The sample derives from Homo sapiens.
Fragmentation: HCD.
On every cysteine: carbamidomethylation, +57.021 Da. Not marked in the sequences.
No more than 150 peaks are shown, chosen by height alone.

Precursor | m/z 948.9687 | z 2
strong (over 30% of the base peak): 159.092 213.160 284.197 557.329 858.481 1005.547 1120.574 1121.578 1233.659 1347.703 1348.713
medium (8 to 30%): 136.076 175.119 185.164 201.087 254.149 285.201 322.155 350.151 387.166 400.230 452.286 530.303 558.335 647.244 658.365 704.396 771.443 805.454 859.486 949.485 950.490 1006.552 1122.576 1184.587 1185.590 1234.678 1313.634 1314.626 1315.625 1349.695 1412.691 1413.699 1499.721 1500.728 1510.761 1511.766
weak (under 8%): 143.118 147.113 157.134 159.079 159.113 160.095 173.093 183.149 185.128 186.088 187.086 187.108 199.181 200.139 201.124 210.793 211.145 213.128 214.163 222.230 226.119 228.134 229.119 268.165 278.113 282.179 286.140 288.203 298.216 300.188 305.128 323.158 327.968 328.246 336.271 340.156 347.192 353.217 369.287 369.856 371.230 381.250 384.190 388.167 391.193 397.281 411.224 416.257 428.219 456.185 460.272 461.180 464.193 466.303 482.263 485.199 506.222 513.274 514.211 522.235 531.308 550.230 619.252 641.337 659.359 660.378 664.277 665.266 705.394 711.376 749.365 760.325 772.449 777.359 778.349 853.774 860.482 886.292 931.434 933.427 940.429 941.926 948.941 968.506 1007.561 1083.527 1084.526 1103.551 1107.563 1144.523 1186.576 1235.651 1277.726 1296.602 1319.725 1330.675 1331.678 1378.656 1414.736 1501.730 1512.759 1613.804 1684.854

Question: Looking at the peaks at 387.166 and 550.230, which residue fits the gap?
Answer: They sit 163.064 apart, and that matches tyrosine (Y) (residue mass 163.063).

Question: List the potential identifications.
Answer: {"AEWYNIDFSLQNQLR": "99%"}

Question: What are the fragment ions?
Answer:
imm Y	136.08
imm W	159.09
imm W 13C	160.10
a2	173.09
y1	175.12
internal-NI-CO	200.14
b2	201.09
internal-SL	201.12
internal-NI	228.13
internal-ID	229.12
internal-YN	278.11
y2	288.20
internal-WY-CO	322.16
internal-WY-CO 13C	323.16
internal-WY	350.15
b3	387.17
b3 13C	388.17
y3	416.26
internal-WYN	464.19
internal-YNID	506.22
y4-NH3	513.27
a4	522.24
y4	530.30
y4 13C	531.31
b4	550.23
y5-NH3	641.34
b5-NH3	647.24
y5	658.37
b5	664.28
a6	749.37
b6-NH3	760.33
y6	771.44
y6 13C	772.45
b6	777.36
y7	858.48
y7 13C	859.49
y7 13C2	860.48
y8	1005.55
y8 13C	1006.55
y8 13C2	1007.56
y9-NH3	1103.55
y9	1120.57
y9 13C	1121.58
y9 13C2	1122.58
y10	1233.66
y11-NH3	1330.68
y11-NH3 13C	1331.68
y11	1347.70
y11 13C	1348.71
y12	1510.76
y12 13C	1511.77
y12 13C2	1512.76

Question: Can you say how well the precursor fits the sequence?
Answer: Calculation gives m/z 948.9656, hence an error of +3.3 ppm.

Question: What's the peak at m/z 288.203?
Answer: m/z 288.203: y2, the last 2 residues (LR), charge 1+.

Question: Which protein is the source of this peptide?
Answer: Protein flightless-1 homolog (FLII, Q13045), residues 387 to 401.